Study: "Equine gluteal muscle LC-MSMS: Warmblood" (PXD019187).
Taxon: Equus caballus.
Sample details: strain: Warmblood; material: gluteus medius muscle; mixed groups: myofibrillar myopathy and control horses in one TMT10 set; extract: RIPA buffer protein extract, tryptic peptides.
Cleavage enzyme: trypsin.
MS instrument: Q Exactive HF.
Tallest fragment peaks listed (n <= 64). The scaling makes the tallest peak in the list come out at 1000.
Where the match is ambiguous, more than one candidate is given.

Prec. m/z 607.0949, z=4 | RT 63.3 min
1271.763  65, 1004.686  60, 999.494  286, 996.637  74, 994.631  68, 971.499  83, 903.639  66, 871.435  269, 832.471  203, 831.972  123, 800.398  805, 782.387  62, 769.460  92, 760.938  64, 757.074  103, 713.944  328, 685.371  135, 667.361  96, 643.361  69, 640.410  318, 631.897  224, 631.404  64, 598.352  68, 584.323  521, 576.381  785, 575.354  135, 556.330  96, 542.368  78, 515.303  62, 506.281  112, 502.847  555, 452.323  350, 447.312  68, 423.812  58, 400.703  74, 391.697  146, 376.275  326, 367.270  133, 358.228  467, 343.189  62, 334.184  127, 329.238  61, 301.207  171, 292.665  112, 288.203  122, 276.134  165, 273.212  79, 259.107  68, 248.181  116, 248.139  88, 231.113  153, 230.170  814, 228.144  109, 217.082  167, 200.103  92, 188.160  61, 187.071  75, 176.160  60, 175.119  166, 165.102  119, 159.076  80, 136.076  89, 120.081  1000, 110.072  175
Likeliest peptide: [TMT6plex]-AGPETDAQFQFTGIK[TMT6plex]K[TMT6plex] (near certain)
Mods: a TMT 6/10/11-plex tag on the N-terminus, a TMT 6/10/11-plex tag on K15 and a TMT 6/10/11-plex tag on K16
Elemental formula: C102[13C]12H180N23[15N]3O31
Error: -4.8 ppm
Termini: one end was not made by the enzyme
Assignments:
mz,ion
376.275,y1+
367.270,y2++
423.812,y3++
903.639,y4+
452.323,y4++
1004.686,y5+
502.847,y5++
576.381,y6++
640.410,y7++
713.944,y8++
301.207,b1+
358.228,b2+
584.323,b4+
685.371,b5+
800.398,b6+
871.435,b7+
999.494,b8+
631.404,y7-H2O++
631.897,y7-NH3++
769.460,y9-NH3++
667.361,b5-H2O+
782.387,b6-H2O+
273.212,a1+
556.330,a4+
971.499,a8+
159.076,TG internal
187.071,DA internal
200.103,AQ internal
217.082,TD internal
248.139,QF-CO internal
276.134,QF internal
120.081,F immonium
230.170,tag ion